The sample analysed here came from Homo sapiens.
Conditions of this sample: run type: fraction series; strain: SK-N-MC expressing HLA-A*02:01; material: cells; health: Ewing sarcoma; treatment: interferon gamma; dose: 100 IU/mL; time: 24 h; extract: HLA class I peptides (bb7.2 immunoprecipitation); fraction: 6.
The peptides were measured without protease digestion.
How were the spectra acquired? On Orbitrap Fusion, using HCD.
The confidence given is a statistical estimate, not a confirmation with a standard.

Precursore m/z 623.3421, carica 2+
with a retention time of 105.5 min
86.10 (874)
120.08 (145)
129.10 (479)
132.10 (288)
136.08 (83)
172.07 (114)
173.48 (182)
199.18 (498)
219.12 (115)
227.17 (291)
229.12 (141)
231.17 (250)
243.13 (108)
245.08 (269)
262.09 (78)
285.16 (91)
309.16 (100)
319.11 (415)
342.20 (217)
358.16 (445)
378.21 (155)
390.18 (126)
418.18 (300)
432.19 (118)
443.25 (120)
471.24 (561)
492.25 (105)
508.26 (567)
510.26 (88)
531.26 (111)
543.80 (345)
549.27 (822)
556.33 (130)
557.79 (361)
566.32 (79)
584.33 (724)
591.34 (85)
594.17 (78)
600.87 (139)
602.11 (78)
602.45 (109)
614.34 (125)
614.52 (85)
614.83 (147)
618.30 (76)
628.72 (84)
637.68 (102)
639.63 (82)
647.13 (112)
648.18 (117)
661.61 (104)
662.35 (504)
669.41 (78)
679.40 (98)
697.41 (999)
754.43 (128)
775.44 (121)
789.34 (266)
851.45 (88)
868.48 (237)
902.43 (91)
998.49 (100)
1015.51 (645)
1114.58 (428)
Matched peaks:
y1 +L 132.10
y2 +V 231.17
y3 +M[+15.9949] 378.21
y4 +N 492.25
y5 +G 549.27
y6 +L 662.35
y7 +L 775.44
b2 +IL 227.17
b3 +D 342.20
b4 +E 471.24
b5 +L 584.33
b6 +L 697.41
b7 +G 754.43
b8 +N 868.48
b9 +M[+15.9949] 1015.51
b10 +V 1114.58
b5-H2O 566.32
b6-H2O 679.40
b8-NH3 851.45
b9-NH3 998.49
a2 199.18
a4 443.25
a5 556.33
a6 669.41
p-CH4SO++ 591.34
p-H2O++ 614.34
p-NH3++ 614.83
int. GN 172.07
int. LD 229.12
int. EL 243.13
int. DE 245.08
int. NM[+15.9949] 262.09
int. LGN 285.16
int. GNM[+15.9949] 319.11
int. LDE 358.16
int. GNM[+15.9949]V 418.18
int. LGNM[+15.9949] 432.19
imm(L/I) 86.10
Possible identities: {"ILDELLGNM[+15.9949]VL": 0.99}
Molecular formula: C55H96N12O18S
Theoretical neutral mass: 1244.6686 Da
Explained intensity: 72%
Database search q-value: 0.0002
Precursor neutral mass: 1244.670 Da
Order taken from the database: none